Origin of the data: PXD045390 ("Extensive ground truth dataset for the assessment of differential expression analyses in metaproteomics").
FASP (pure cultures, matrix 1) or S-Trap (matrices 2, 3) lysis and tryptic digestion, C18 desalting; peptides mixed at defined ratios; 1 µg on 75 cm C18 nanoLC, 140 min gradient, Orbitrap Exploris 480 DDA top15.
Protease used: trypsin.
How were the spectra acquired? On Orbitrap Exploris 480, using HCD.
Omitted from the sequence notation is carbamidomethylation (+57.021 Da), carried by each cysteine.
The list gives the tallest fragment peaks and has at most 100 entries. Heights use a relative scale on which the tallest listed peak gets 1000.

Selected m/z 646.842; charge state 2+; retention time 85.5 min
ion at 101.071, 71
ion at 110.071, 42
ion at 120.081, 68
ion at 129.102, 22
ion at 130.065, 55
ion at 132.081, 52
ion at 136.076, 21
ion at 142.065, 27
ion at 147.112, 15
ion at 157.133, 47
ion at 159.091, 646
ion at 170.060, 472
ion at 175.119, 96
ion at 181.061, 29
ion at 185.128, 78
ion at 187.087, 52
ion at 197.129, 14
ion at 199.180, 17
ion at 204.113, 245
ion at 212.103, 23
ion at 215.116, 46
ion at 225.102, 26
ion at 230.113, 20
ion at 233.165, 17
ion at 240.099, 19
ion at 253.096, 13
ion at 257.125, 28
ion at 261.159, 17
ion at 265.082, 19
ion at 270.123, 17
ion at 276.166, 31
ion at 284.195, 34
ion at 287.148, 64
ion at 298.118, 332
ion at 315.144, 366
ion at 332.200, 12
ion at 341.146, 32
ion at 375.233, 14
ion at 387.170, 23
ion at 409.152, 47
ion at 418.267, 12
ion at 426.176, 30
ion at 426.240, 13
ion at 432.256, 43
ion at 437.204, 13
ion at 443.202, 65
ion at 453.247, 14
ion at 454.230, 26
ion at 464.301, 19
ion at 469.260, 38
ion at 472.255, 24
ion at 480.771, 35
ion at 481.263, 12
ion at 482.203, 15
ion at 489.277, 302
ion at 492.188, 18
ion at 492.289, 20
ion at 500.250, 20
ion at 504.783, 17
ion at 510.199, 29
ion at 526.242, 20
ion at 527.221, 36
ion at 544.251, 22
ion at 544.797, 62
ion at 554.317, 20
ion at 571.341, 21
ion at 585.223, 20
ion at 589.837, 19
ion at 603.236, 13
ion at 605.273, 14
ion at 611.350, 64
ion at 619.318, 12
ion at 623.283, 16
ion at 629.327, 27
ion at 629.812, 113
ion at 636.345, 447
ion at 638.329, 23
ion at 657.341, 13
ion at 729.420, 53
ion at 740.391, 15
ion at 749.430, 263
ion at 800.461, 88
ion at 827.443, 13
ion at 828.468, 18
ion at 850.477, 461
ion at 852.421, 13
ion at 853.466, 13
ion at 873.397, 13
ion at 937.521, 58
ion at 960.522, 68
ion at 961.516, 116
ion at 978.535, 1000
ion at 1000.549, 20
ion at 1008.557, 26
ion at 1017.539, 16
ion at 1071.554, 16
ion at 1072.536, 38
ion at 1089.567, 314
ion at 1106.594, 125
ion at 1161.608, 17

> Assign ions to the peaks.
y1 +R 175.119, y2 +T 276.166, y3 +V 375.233, y4 +G 432.256, y5 +G 489.277, y6 +F 636.345, y7 +L 749.430, y8 +T 850.477, y9 +Q 978.535, y10 +Q 1106.594, b2 +WQ 315.144, b3 +Q 443.202, b4 +T 544.251, y5-17 472.255, y6-17 619.318, y9-18 960.522, y9-17 961.516, y9-18(2+) 480.771, y9-17(2+) 481.263, y10-17 1089.567, y10-18(2+) 544.797, b2-17 298.118, b3-17 426.176, b4-18 526.242, b4-17 527.221, a2 287.148, prec-17(2+) 638.329, int(QT-18) 212.103, int(QT) 230.113, int(LF-28) 233.165, int(QQ) 257.125, int(LF) 261.159, imm Q 101.071, imm F 120.081, imm W 159.091

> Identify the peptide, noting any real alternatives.
#1 WQQTLFGGVTR - 0.99

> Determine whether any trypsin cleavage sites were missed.
It has none.

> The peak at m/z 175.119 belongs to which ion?
m/z 175.119 is assigned as y1, that is, the last residue (R), charge 1+.